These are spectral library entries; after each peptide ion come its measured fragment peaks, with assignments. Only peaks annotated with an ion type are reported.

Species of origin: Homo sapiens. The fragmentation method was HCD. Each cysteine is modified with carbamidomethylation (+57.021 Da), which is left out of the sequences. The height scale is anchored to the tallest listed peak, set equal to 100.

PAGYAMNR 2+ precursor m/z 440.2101
782.359/100 y_7;
711.322/96 y_6;
141.102/47 a_2;
169.097/23 b_2;
491.240/20 y_4;
226.118/15 b_3;
654.301/11 y_5;
136.075/6 imm Y;
175.119/5 y_1;
292.130/4 internal-AGY;
272.135/4 y_2-17;
289.160/4 y_2
Estimated confidence: high, 99%